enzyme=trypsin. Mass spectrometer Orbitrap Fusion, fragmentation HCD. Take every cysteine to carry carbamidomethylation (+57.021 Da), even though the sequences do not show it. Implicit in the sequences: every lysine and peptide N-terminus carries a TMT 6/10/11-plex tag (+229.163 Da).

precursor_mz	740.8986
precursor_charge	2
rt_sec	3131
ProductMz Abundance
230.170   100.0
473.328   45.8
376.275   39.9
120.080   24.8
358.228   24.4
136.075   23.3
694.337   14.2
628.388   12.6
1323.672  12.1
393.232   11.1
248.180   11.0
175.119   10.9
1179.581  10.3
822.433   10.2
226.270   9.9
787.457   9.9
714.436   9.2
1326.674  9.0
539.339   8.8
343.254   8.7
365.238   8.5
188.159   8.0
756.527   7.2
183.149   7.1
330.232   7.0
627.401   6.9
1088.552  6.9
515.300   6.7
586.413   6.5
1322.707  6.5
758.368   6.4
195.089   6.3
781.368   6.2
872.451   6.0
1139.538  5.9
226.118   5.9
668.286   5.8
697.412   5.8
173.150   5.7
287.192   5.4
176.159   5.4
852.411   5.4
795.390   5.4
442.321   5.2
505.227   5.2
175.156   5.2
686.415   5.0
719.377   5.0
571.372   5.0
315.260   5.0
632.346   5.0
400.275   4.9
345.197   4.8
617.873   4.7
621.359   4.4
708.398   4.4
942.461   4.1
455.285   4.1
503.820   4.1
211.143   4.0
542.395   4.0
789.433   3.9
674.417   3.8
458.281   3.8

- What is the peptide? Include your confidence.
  {"YWDTFYK": "99%"}

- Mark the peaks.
  120.080 → imm. F
136.075 → imm. Y
230.170 → cleaved tag
365.238 → a1
376.275 → y1
393.232 → b1
539.339 → y2
686.415 → y3
694.337 → b3
787.457 → y4
795.390 → b4
942.461 → b5
1088.552 → y6

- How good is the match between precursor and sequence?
  The mass error is +1.5 ppm, as the calculated m/z is 740.8975.